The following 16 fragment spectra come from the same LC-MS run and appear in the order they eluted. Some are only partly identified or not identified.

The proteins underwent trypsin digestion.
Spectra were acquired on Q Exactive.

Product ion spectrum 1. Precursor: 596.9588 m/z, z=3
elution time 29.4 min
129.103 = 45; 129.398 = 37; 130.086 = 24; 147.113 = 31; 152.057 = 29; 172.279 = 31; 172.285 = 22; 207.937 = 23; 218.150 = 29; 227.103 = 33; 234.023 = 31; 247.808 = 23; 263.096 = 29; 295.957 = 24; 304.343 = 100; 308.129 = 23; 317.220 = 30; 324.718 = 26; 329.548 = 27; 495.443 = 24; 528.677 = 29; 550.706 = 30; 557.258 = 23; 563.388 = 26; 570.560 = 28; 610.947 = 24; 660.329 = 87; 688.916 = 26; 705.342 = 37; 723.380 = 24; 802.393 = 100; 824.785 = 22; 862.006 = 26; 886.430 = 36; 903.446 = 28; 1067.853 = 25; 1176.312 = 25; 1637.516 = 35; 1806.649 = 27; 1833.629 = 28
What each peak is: none made
Rank 1: none found

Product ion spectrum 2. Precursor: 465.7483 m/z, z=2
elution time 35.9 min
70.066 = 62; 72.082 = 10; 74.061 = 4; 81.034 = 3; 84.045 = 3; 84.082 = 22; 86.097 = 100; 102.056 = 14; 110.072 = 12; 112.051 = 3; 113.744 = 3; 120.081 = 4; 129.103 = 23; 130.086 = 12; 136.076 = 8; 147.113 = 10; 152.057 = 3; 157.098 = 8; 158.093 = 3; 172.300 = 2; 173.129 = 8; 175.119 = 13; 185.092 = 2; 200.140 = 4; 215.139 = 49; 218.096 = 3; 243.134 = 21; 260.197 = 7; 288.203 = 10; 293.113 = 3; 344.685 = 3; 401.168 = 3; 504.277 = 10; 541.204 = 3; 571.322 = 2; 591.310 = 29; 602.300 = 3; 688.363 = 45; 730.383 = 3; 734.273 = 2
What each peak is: 70.07 is immonium P | 84.05 is immonium E-H2O | 86.10 is immonium L/I | 102.06 is immonium E | 157.10 is internal-PS-CO | 158.09 is y1-NH3 | 175.12 is y1 | 185.09 is internal-PS | 215.14 is a2 | 243.13 is b2 | 288.20 is y2 | 344.69 is y6++ | 401.17 is internal-EPSS | 504.28 is y4 | 591.31 is y5 | 688.36 is y6
Rank 1: LEPSSELR (0.85)
Mass error: +0.3 ppm; Cleavages seen: 5 of 7; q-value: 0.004

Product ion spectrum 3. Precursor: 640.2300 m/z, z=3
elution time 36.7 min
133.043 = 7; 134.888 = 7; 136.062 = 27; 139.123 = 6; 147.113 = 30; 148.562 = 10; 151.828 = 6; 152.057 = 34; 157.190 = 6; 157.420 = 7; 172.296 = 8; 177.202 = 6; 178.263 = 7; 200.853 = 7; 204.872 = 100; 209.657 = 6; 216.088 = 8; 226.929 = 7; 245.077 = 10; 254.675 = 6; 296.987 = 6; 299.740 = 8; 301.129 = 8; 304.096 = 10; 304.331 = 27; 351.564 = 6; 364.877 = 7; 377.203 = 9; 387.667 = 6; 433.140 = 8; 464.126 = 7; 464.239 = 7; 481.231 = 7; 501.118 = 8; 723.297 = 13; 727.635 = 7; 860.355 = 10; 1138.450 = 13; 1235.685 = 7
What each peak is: 133.04 is immonium C(cam) | 147.11 is y1 | 304.10 is b3 | 377.20 is y3 | 433.14 is b4 | 723.30 is y6 | 860.36 is y7 | 1138.45 is y9
Rank 1: MGDEC[Carbamidomethyl]GMDYHC[Carbamidomethyl]GETEK (0.90)
Mass error: +2.3 ppm; Cleavages seen: 7 of 15; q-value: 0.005

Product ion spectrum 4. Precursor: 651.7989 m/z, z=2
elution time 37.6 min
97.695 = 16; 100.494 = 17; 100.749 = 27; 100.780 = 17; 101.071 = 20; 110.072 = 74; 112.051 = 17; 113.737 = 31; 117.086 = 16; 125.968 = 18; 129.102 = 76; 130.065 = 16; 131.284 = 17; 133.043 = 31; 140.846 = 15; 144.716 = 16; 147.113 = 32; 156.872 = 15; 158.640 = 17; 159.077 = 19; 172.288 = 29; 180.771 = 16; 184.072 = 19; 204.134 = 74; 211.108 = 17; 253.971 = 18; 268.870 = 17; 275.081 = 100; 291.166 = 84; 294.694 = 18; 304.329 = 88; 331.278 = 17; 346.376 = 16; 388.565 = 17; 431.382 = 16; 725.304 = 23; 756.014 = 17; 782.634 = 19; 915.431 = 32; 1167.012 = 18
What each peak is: 110.07 is immonium H | 129.10 is y1-H2O | 133.04 is a1 | 147.11 is y1 | 204.13 is y2 | 275.08 is b2 | 291.17 is y3 | 725.30 is b6 | 915.43 is y8
Rank 1: C[Carbamidomethyl]NIHEAWTSGK (0.90)
Mass error: +0.7 ppm; Cleavages seen: 6 of 10; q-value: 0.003

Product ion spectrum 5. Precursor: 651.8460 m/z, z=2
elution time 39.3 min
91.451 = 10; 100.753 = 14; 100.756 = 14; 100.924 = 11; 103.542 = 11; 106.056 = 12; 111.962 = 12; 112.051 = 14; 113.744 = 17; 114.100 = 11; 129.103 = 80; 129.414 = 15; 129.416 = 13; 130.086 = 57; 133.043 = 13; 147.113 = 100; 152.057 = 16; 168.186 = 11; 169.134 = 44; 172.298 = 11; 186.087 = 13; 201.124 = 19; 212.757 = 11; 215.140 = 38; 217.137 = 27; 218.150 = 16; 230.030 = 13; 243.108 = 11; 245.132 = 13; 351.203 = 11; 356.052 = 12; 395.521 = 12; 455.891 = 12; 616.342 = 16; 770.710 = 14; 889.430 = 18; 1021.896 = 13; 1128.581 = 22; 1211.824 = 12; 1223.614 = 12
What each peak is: none made
Rank 1: unassigned

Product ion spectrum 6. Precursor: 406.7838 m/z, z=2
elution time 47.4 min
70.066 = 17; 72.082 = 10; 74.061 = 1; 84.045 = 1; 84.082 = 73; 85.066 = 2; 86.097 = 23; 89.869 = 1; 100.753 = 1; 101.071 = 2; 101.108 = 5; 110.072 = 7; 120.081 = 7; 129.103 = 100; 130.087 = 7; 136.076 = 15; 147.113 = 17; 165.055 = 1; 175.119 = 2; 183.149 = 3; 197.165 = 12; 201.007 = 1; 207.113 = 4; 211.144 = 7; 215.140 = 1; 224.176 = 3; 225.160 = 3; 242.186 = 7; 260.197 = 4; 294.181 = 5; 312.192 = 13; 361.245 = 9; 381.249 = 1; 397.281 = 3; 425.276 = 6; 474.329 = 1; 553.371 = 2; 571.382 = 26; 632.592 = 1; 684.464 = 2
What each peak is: 70.07 is immonium P | 74.06 is immonium T | 84.08 is immonium K-NH3 | 86.10 is immonium L/I | 101.11 is a1 | 129.10 is y1-H2O | 130.09 is y1-NH3 | 147.11 is y1 | 224.18 is b2-H2O | 225.16 is b2-NH3 | 242.19 is b2 | 260.20 is y2 | 294.18 is internal-ITP-H2O | 312.19 is internal-ITP | 425.28 is internal-LITP | 553.37 is b5 | 571.38 is y5 | 684.46 is y6
Rank 1: KLITPLK (0.35) / KILTPIK (0.35)

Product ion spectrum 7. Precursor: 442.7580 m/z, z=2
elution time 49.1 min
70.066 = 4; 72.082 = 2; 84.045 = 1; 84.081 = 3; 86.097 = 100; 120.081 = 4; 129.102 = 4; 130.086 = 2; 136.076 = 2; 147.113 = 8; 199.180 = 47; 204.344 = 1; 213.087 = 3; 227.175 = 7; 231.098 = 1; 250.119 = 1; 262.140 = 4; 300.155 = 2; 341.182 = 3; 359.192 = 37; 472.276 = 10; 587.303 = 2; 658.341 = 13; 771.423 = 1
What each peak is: 70.07 is immonium P | 84.05 is immonium E-H2O | 84.08 is immonium K-NH3 | 86.10 is immonium L/I | 129.10 is y1-H2O | 130.09 is y1-NH3 | 147.11 is y1 | 199.18 is a2 | 213.09 is internal-DP | 227.18 is b2 | 300.16 is internal-LGE | 341.18 is y3-H2O | 359.19 is y3 | 658.34 is y6 | 771.42 is y7
Rank 1: ILLGEDPK (0.30) / LLADLDPK (0.25) / LLPVEADK (0.10) / LALDLDPK (0.05)

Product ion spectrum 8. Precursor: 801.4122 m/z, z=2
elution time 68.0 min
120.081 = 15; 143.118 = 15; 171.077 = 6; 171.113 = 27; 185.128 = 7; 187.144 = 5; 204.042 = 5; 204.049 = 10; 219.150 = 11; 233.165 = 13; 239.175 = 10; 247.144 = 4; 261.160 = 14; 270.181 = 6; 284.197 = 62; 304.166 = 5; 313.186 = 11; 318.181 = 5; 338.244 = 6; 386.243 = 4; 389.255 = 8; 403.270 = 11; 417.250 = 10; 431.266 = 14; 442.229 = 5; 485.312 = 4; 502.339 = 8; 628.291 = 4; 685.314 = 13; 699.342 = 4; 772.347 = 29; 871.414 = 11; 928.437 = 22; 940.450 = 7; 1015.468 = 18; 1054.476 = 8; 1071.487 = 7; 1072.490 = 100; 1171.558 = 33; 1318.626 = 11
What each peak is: none made
Rank 1: unidentified

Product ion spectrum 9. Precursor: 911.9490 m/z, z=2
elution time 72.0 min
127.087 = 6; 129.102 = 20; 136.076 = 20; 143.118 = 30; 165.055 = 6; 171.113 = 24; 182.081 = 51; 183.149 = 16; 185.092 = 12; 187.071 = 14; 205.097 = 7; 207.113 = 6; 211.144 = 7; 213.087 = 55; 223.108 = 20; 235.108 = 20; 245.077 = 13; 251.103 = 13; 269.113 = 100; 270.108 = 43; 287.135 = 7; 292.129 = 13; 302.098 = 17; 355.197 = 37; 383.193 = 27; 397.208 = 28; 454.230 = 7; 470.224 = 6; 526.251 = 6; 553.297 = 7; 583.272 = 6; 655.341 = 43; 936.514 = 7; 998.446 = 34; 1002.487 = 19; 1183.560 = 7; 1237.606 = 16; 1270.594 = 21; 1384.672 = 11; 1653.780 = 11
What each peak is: none made
Rank 1: no peptide assigned

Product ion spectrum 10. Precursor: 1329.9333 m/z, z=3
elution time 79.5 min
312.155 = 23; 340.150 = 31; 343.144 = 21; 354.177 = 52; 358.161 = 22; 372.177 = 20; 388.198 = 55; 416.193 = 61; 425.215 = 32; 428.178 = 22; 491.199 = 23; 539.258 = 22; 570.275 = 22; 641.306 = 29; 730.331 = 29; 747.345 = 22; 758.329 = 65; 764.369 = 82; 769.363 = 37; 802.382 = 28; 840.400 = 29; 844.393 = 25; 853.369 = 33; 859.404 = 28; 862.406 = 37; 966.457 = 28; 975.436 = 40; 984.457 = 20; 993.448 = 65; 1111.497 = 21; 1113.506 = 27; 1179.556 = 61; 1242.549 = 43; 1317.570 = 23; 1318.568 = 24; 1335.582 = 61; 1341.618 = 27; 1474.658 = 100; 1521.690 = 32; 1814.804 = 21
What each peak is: none made
Rank 1: not identified

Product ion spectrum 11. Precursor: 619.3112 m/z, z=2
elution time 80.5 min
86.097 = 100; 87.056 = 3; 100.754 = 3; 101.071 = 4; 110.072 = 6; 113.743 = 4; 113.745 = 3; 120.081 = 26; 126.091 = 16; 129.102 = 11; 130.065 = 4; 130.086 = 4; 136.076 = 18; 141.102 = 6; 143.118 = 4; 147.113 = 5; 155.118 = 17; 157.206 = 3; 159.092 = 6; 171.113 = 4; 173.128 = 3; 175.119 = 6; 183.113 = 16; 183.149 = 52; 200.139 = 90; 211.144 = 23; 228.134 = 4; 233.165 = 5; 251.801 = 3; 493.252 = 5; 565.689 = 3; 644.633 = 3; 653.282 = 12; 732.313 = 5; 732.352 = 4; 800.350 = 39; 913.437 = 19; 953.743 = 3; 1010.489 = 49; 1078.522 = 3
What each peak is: 86.10 is immonium L/I | 87.06 is a1 | 120.08 is immonium F | 175.12 is y1 | 183.15 is internal-IP-CO | 200.14 is a2 | 211.14 is internal-IP | 228.13 is b2 | 493.25 is y4 | 653.28 is y5 | 800.35 is y6 | 913.44 is y7 | 1010.49 is y8
Rank 1: NIPLFC[Carbamidomethyl]GFNR (0.95)
Mass error: +0.4 ppm; Cleavages seen: 6 of 9; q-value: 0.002

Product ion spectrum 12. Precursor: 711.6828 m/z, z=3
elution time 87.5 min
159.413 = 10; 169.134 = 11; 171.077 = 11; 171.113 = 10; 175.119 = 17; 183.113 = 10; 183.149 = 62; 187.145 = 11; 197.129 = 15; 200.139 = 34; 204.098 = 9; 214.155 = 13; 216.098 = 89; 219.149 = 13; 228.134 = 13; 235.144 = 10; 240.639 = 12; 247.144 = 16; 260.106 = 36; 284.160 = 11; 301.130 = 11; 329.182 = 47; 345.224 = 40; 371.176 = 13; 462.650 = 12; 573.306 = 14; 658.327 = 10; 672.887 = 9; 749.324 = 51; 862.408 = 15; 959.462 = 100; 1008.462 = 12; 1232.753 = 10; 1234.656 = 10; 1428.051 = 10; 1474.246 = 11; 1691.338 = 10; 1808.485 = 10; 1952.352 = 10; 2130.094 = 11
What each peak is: none made
Rank 1: none found

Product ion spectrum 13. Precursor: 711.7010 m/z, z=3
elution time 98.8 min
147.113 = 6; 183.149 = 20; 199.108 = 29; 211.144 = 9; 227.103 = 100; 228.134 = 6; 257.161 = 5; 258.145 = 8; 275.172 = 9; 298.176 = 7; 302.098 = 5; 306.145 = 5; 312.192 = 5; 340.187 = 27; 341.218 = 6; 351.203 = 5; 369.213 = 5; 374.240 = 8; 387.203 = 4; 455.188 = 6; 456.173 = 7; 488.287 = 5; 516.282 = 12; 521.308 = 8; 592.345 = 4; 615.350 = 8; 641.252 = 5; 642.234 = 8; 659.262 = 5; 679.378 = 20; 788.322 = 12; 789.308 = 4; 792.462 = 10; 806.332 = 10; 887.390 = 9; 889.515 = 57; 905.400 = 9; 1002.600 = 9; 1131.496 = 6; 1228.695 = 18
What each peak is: none made
Rank 1: no confident match

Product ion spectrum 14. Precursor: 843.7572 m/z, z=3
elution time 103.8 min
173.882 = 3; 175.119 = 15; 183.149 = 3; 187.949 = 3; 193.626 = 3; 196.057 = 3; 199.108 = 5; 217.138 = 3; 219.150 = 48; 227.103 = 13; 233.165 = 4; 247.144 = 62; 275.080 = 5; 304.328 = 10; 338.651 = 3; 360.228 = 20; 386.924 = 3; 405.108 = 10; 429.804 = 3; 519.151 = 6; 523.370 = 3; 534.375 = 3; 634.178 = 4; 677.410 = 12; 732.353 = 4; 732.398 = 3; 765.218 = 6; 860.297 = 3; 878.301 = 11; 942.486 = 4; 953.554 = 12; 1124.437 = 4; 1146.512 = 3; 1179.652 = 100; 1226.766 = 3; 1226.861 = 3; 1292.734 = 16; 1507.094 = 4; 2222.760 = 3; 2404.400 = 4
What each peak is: none made
Rank 1: unknown

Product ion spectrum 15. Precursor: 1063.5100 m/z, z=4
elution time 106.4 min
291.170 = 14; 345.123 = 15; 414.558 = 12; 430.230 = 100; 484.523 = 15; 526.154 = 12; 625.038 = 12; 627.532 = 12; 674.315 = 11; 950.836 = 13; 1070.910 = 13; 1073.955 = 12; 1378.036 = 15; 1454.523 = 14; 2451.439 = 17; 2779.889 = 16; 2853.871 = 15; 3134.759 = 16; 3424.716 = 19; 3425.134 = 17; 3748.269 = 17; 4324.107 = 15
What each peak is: none made
Rank 1: no peptide assigned

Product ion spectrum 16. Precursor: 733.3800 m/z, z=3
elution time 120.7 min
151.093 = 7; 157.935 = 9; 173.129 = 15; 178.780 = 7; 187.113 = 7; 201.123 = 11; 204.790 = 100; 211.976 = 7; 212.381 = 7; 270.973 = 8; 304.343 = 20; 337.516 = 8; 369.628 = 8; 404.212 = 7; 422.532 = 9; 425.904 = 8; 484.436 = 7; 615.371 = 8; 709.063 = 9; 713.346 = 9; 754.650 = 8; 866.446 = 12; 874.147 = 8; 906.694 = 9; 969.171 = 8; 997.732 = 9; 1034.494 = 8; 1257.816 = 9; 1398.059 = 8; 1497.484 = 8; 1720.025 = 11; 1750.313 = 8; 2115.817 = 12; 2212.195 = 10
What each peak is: none made
Rank 1: no peptide assigned